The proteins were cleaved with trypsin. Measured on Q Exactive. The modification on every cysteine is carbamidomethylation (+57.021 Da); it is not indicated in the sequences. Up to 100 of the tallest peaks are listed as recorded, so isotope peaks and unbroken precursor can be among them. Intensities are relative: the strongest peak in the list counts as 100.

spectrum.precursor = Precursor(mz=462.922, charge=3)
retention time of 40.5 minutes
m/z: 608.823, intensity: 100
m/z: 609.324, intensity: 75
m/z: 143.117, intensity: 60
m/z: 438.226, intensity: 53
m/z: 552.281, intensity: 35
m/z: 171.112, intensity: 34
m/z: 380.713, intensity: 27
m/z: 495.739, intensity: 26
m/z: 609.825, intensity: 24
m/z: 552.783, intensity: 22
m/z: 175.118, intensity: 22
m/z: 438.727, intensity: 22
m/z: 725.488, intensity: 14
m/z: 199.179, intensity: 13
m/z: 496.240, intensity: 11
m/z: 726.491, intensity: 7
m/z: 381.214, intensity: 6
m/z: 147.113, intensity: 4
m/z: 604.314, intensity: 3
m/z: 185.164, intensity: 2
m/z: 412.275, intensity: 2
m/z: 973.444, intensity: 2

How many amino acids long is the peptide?
12 residues in total.

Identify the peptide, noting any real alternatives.
* AVLIDDRWATAR	almost certain, 99%

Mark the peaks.
143.117 a2; 171.112 b2; 175.118 y1; 380.713 y6^2; 381.214 y6^2 iso1; 438.226 y7^2; 438.727 y7^2 iso1; 495.739 y8^2; 496.240 y8^2 iso1; 552.281 y9^2; 552.783 y9^2 iso1; 604.314 y5; 608.823 y10^2; 609.324 y10^2 iso1; 609.825 y10^2 iso2; 973.444 y8-NH3

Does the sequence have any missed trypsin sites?
1, C-terminal to R7.

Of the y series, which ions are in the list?
y1, y5, y6, y7, y8, y9 and y10.

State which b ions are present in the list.
b2.

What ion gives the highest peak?
The peak at m/z 608.823 is assigned to y10^2, which represents the last 10 residues (LIDDRWATAR), charge 2+.